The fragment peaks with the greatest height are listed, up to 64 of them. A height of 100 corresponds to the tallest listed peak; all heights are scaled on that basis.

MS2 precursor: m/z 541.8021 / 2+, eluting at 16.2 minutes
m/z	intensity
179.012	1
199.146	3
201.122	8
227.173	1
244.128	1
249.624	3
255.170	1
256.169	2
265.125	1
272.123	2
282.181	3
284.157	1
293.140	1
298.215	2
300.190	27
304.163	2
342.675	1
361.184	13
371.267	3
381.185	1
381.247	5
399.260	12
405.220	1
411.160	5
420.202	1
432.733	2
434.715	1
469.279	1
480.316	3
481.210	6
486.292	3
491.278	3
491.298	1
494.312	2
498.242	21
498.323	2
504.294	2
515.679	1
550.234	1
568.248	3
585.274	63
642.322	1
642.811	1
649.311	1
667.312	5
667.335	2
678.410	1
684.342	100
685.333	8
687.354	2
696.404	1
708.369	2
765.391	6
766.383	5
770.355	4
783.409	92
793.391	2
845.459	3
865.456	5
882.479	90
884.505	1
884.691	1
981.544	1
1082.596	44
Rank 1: TVVVVSHGER - near certain
Calculated mass: 1081.5880 Da
Precursor error: +1.5 ppm
Matched intensity: 89%
Cleavages seen: 8 of 9
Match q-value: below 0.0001
Protein's organism: Caulobacter vibrioides
Precursor neutral mass: 1081.590 Da
Fragment annotation:
179.012	1	unassigned
199.146	3	unassigned
201.122	8	b2
227.173	1	unassigned
244.128	1	unassigned
249.624	3	unassigned
255.170	1	unassigned
256.169	2	unassigned
265.125	1	unassigned
272.123	2	unassigned
282.181	3	b3-H2O
284.157	1	unassigned
293.140	1	y5 2+
298.215	2	VVV internal
300.190	27	b3
304.163	2	y2
342.675	1	y6 2+
361.184	13	y3
371.267	3	a4
381.185	1	VSHG internal
381.247	5	b4-H2O
399.260	12	b4
405.220	1	unassigned
411.160	5	SHGE internal
420.202	1	unassigned
432.733	2	y8-H2O 2+
434.715	1	unassigned
469.279	1	unassigned
480.316	3	b5-H2O
481.210	6	y4-NH3
486.292	3	unassigned
491.278	3	y9 2+
491.298	1	unassigned
494.312	2	unassigned
498.242	21	y4
498.323	2	b5
504.294	2	unassigned
515.679	1	unassigned
550.234	1	unassigned
568.248	3	y5-NH3
585.274	63	y5
642.322	1	unassigned
642.811	1	unassigned
649.311	1	unassigned
667.312	5	y6-NH3
667.335	2	unassigned
678.410	1	unassigned
684.342	100	y6
685.333	8	unassigned
687.354	2	unassigned
696.404	1	unassigned
708.369	2	unassigned
765.391	6	y7-H2O
766.383	5	y7-NH3
770.355	4	unassigned
783.409	92	y7
793.391	2	unassigned
845.459	3	unassigned
865.456	5	y8-NH3
882.479	90	y8
884.505	1	unassigned
884.691	1	unassigned
981.544	1	y9
1082.596	44	precursor

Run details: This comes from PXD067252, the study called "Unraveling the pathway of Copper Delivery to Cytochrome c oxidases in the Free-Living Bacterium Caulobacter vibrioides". The sample was taken from Caulobacter vibrioides NA1000. The peptides come from proteins digested with trypsin. The mass spectrometer used for acquisition was timsTOF Pro.